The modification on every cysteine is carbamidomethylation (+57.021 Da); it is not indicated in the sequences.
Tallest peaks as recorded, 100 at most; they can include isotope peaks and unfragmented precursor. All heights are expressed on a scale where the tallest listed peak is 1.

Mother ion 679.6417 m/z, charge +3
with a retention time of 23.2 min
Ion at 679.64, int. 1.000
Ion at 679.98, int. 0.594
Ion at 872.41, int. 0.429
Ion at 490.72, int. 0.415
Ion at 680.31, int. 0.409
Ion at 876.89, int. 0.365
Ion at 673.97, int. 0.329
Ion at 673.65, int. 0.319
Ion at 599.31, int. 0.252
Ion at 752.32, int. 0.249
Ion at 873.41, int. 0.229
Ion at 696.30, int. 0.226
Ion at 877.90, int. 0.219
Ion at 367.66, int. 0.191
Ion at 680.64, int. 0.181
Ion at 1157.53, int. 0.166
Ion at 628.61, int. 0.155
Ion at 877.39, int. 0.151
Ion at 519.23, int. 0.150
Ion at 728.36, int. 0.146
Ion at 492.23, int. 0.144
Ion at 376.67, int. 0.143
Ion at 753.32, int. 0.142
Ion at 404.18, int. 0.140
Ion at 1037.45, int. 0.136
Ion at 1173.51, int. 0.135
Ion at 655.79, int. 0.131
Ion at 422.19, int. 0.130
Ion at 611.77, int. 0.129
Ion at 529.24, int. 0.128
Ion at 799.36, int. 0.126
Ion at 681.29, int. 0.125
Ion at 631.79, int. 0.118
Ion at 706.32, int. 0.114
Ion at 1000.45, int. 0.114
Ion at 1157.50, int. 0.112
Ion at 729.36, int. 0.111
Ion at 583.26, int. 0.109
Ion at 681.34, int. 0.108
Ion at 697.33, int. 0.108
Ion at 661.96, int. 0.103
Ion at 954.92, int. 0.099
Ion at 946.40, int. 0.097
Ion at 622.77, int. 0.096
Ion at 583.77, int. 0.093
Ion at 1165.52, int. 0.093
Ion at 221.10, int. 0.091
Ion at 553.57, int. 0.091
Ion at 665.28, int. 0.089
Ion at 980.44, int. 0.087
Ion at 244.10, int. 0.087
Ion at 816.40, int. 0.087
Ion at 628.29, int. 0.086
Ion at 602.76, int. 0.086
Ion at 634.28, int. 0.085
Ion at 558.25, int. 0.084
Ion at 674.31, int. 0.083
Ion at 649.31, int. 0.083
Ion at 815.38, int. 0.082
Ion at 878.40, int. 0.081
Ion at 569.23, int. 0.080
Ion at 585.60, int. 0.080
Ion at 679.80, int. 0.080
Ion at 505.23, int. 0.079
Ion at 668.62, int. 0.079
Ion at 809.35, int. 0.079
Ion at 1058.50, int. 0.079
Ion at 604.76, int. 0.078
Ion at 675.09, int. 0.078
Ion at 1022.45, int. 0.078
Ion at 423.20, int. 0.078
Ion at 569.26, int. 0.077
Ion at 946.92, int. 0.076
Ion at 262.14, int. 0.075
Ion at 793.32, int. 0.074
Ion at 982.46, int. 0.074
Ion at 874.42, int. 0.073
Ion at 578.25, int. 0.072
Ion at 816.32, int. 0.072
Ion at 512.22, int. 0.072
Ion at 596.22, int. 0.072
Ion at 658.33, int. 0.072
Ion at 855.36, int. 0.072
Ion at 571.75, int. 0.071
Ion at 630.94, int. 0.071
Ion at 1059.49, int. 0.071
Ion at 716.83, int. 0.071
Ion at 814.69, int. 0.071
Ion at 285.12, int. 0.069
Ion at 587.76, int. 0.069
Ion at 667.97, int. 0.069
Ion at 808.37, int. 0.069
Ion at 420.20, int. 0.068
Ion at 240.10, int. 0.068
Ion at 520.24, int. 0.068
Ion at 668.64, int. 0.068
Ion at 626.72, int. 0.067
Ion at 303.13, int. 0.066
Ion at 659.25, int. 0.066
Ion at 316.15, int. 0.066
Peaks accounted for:
262.14	y2
316.15	int(SLD)
367.66	b6-H2O^2+
376.67	b6^2+
404.18	b3-H2O
422.19	b3
490.72	b8^2+
492.23	y9-NH3^2+
519.23	b9^2+
520.24	y10-H2O^2+
529.24	y10^2+
578.25	y11-NH3^2+
583.26	b10^2+
599.31	y5
602.76	b11-H2O^2+
611.77	b11^2+
634.28	y12-H2O^2+
665.28	b5
673.65	p-H2O^3+
673.97	p-NH3^3+
674.31	p-NH3^3+ 13C
679.64	p^3+
679.98	p^3+ 13C
680.31	p^3+ 13C2
680.64	p^3+ 13C3
706.32	y14-H2O^2+
728.36	y6
752.32	b6
753.32	b6 13C
799.36	y15-H2O^2+
808.37	y15^2+
815.38	y7
872.41	y8
873.41	y8 13C
876.89	y16^2+
877.39	y16^2+ 13C
877.90	y16^2+ 13C2
878.40	y16^2+ 13C3
980.44	b8
982.46	y9-H2O
1000.45	y9
1037.45	b9
1165.52	b10
Proposed peptide: HFHWGSLDGQGSEHTVDK (prob. 0.99)
Mods: none | Elemental formula: C89H125N27O29 | Calculated monoisotopic mass: 2035.9137 Da | Matched intensity: 62% | Backbone bonds with an ion: 11 of 17 | Organism: Homo sapiens | Peptide ends: one end was not made by the enzyme | Residues whose order the peaks leave open: H1-F2, W4-G5, L7-D8, H14-V16, D17-K18

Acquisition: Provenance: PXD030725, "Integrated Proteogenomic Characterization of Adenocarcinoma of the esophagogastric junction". The analysed material came from Homo sapiens. Recorded for this sample: material: esophagogastric junction tissue. Proteins were subjected to digestion with trypsin. Acquisition instrument: autoflex.